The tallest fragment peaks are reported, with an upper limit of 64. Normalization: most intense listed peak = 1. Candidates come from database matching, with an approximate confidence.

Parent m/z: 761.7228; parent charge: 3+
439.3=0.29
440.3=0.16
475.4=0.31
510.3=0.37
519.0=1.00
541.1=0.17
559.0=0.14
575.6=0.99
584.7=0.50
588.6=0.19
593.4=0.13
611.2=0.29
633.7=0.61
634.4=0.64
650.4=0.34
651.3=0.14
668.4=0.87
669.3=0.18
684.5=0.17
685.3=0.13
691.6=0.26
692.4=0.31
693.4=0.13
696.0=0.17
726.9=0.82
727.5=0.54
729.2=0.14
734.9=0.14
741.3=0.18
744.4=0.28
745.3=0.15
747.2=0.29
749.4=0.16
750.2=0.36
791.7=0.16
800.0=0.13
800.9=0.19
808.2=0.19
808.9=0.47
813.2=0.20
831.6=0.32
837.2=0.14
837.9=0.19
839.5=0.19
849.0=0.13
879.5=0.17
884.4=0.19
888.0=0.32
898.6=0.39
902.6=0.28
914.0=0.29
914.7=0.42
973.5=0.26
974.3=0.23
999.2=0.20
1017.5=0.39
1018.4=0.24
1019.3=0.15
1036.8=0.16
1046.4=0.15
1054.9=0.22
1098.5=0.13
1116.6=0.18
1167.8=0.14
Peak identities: y3 at 439.3 | y4 at 510.3 | y10(2+) at 559.0 | y5 at 611.2 | b9(2+) at 633.7 | y6 at 668.4 | y6 iso1 at 669.3 | b10(2+) at 691.6 | b4 at 692.4 | b4 iso1 at 693.4 | b11(2+) at 726.9 | b13(2+) or y15-H2O(2+) at 837.2 | b5 at 839.5 | y8-H2O at 884.4 | y8 at 902.6 | b15-H2O(2+) at 914.0 | b16(2+) at 973.5 | y9 at 1017.5 | y9 iso1 at 1018.4 | y10 at 1116.6
Suggested sequence: (+229.16)-FTDVFQSIVDAYGTATYR
ID confidence: near certain, 99%
Lower-ranked matches: -
Modified residues: a TMT 6/10/11-plex tag on the N-terminus; Calculated mass: 2282.1422 Da; Precursor mass error: +1.9 ppm; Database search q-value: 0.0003; Protein: V-type proton ATPase subunit a (PAPYR_10425, A0ABQ8U8U1); Position in protein: 386-403; Observed mass: 2282.147 Da; Residues the ladder does not order: F1-V4, Q6-I8, Y17-R18

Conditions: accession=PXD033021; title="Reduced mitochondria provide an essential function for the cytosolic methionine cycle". The sample under study is from Paratrimastix pyriformis. Sample details: material: cells; tmt channels: differential centrifugation subcellular fractions (LOPIT). The peptides come from proteins digested with trypsin. Instrument: Orbitrap Fusion (fragmentation by CID). Fragment masses are of low resolution, good to about 0.5 m/z.